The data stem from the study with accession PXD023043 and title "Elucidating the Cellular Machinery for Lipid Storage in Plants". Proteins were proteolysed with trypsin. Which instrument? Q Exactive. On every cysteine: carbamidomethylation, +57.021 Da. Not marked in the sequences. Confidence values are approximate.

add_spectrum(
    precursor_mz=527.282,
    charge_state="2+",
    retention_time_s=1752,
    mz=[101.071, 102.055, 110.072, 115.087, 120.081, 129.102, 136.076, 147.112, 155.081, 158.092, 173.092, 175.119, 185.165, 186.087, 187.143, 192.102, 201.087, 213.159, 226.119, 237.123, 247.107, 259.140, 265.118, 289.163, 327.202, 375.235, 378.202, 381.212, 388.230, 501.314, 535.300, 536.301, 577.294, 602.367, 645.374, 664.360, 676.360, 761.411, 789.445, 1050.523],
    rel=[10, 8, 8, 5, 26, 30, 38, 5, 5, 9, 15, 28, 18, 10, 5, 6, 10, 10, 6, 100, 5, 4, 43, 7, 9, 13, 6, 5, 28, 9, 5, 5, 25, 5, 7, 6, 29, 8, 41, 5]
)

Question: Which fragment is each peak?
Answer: y1 +R 175.119, y3 +VT 375.235, y5 +SD 577.294, y6 +V 676.360, y7 +L 789.445, b2 +TY 265.118, b3 +L 378.202, y1-NH3 158.092, y2-NH3 259.140, b2-H2O 247.107, a2 237.123, int. LV-CO 185.165, int. LV 213.159, imm(Y) 136.076

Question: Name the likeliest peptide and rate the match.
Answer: TYLVSDVTR [0.99]

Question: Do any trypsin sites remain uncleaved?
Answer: No missed sites.

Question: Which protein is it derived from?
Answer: Benzyl alcohol O-benzoyltransferase-like isoform X1 (LOC104248830, A0A1U7YN93, Nicotiana sylvestris), residues 369 to 377; it is shared, with other genes numbering 1.

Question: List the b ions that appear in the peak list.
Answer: b2 and b3.

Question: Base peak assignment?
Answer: m/z 237.123 = a2; the first 2 residues (TY), charge 1+, minus CO.